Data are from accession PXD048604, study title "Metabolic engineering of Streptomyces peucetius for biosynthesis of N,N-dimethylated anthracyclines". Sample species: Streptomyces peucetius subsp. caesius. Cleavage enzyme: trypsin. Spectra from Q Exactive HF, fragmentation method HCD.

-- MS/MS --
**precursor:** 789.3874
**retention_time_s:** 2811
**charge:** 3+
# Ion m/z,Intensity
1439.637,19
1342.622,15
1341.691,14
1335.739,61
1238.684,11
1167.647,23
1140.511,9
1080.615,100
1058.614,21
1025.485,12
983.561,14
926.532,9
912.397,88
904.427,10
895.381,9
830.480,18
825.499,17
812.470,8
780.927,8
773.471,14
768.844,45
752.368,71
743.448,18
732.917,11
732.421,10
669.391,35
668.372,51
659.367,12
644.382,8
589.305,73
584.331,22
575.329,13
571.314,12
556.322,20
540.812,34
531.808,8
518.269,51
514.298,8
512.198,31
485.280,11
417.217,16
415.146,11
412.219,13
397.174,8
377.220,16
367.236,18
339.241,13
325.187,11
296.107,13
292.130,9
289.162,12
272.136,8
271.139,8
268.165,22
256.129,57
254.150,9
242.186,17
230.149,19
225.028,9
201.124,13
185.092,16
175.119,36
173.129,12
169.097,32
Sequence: TKFPGLVSPPSDDIC[+57.0215]YATQNR
Probability correct: 99%
Mods: carbamidomethylation on C15
Formula: C103H160N28O34S
Error: +1.3 ppm
Explained intensity: 47%
Cleavages seen: 16 of 20
Protein's organism: Streptomyces peucetius
Measured neutral mass: 2365.140 Da
Order not fixed by the main ion series: T1-K2, P4-L6, P10-S11
Assigned peaks: 175.119 y1 | 289.162 y2 | 417.217 y3 | 518.269 y4 | 589.305 y5 | 752.368 y6 | 912.397 y7 | 1025.485 y8 | 1140.511 y9 | 1439.637 y12 | 768.844 y13++ | 230.149 b2 | 377.220 b3 | 644.382 b6 | 743.448 b7 | 830.480 b8 | 556.322 b11++ | 1341.691 b13 | 272.136 y2-NH3 | 895.381 y7-NH3 | 812.470 b8-H2O | 185.092 internal-SP | 268.165 internal-PGL | 367.236 internal-PGLV | 397.174 internal-PPSD | 415.146 internal-PSDD | 512.198 internal-PPSDD